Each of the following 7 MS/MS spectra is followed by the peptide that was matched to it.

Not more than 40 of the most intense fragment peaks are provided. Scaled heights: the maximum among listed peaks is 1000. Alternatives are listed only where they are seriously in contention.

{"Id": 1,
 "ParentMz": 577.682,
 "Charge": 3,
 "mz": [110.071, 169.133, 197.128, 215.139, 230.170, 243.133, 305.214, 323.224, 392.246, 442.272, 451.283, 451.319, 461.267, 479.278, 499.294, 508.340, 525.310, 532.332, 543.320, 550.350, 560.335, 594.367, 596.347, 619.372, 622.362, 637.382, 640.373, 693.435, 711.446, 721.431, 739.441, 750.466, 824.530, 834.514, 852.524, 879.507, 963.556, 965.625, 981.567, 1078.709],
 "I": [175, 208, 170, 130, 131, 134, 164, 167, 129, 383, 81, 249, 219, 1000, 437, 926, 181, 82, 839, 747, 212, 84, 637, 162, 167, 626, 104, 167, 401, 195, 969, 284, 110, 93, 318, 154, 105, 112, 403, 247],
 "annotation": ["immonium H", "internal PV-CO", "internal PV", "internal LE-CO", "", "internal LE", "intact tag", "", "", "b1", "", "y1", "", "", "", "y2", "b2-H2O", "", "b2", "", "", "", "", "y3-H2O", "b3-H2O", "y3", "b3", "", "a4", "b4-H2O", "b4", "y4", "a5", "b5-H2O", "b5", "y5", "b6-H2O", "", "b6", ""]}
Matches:
1) (tmtpro)-HTPVLELEGK(tmtpro) (very high, 99%)
Chemical formula: C66[13C]14H133N15[15N]4O22
Cleavages seen: 9 of 9
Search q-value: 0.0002
Species: Mus musculus
Neutral mass: 1730.024 Da

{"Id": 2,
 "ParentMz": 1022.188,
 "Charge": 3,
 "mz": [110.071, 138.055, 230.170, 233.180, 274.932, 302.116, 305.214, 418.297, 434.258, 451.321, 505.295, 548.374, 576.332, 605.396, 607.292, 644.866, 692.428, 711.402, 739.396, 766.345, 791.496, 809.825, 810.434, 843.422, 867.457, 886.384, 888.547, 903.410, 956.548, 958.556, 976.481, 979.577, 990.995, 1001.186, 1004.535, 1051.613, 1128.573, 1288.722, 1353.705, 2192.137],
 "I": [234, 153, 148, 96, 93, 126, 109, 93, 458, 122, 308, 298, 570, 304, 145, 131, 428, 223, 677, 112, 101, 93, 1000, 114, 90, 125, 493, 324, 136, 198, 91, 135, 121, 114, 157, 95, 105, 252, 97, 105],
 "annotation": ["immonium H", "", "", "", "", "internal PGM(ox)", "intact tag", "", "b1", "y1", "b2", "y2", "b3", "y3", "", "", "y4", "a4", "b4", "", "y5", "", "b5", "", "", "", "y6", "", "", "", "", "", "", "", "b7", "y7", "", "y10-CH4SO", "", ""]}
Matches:
1) (tmtpro)-EAAYAPPASGNQNHPGM(ox)YPVSGPK(tmtpro) (very high, 99%)
Chemical formula: C123[13C]14H208N32[15N]4O41S
Cleavages seen: 13 of 23
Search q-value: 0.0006
Species: Mus musculus
Neutral mass: 3063.542 Da

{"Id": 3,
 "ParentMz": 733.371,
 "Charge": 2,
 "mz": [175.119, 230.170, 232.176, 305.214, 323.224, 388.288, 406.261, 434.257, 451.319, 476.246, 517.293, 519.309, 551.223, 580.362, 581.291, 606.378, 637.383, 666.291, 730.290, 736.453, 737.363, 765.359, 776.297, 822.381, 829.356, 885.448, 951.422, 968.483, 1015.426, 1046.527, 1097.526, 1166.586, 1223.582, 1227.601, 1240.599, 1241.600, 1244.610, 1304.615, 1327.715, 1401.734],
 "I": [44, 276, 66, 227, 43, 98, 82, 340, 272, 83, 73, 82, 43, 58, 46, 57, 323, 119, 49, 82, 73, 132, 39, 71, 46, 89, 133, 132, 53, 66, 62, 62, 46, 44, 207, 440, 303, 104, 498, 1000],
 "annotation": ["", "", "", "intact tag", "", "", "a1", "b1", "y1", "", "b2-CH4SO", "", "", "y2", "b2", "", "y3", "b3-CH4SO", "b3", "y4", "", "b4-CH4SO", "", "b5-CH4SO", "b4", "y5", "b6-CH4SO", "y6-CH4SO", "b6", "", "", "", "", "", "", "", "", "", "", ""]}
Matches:
1) [+304.2071]-EM[+15.9949]C[+45.9877]VGEK[+304.2071] (high, 90%)
Species: Mus musculus
Neutral mass: 1464.727 Da

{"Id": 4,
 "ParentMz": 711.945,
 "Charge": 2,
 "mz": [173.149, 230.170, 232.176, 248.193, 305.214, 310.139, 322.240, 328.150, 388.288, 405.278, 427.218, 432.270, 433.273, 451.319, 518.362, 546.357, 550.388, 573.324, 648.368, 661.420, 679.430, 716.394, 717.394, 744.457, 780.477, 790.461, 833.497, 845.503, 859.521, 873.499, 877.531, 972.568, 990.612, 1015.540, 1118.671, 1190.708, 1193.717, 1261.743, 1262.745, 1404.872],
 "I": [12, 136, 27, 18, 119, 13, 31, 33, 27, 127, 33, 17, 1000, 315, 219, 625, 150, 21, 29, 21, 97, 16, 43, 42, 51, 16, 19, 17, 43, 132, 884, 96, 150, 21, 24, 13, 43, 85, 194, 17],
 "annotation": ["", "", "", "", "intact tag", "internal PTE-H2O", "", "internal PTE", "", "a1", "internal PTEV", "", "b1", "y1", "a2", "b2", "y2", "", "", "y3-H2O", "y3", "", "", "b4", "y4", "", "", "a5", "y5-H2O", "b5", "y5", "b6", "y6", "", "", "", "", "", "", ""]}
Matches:
1) (tmtpro)-QIPTEVK(tmtpro) (very high, 99%)
Chemical formula: C52[13C]14H113N11[15N]4O18
Cleavages seen: 6 of 6
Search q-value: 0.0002
Neutral mass: 1421.875 Da

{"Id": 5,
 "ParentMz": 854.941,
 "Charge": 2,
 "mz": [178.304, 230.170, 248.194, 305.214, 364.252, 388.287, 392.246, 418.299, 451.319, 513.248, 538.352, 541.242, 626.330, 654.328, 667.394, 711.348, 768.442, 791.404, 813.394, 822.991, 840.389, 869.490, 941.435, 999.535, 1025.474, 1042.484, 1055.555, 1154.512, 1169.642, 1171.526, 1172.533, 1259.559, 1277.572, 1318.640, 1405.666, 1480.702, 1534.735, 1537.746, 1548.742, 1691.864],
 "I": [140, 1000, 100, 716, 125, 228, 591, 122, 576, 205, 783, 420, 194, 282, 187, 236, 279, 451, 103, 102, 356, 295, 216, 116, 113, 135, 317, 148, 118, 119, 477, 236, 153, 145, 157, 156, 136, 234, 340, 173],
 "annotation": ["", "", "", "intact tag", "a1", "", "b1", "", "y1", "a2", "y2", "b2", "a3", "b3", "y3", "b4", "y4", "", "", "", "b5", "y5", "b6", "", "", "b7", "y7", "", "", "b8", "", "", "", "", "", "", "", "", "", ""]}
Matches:
1) [+304.2071]-SC[+45.9877]LGETTESK[+304.2071] (high, 90%)
Species: Mus musculus
Neutral mass: 1707.867 Da

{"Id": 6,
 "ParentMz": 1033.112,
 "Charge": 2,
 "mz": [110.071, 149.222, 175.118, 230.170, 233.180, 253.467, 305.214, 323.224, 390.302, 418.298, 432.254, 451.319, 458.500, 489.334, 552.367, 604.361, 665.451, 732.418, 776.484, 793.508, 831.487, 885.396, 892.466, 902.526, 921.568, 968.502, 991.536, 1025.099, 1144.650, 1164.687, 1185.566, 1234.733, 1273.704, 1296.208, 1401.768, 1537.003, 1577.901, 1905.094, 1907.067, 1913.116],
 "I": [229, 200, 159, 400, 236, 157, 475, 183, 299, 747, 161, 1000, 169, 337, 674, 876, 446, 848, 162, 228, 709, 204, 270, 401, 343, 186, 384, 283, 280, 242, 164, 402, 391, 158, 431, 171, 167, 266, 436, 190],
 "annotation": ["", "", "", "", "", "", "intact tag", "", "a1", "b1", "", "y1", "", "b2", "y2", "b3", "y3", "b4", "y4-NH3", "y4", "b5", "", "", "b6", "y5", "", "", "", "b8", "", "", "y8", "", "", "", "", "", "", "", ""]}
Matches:
1) (tmtpro)-LADQVAEIQQLTK(tmtpro) (very high, 99%)
Chemical formula: C79[13C]14H159N19[15N]4O28
Cleavages seen: 11 of 12
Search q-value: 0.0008
Species: Mus musculus
Neutral mass: 2064.209 Da

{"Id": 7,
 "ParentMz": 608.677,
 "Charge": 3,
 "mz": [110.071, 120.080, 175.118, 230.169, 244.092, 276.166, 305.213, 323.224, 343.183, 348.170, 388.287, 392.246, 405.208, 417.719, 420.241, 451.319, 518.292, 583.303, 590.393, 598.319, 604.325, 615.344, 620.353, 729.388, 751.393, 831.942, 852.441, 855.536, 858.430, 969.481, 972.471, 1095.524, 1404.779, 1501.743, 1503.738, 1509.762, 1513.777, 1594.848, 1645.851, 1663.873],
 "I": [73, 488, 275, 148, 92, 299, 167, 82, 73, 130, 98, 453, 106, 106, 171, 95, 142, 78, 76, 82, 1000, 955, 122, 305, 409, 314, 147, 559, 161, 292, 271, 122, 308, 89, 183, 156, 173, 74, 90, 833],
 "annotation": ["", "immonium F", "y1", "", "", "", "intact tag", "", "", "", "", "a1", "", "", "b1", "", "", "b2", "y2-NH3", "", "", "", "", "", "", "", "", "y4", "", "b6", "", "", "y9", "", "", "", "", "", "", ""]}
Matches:
1) (tmtpro)-DYLSADTFK(tmtpro)R (high, 90%)
Chemical formula: C70[13C]14H132N16[15N]4O24
Cleavages seen: 4 of 9
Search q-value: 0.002
Neutral mass: 1823.009 Da

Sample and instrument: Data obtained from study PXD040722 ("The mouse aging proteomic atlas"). Species of origin: Mus musculus. The peptides come from proteins digested with trypsin. The spectra were recorded on Orbitrap Fusion Lumos.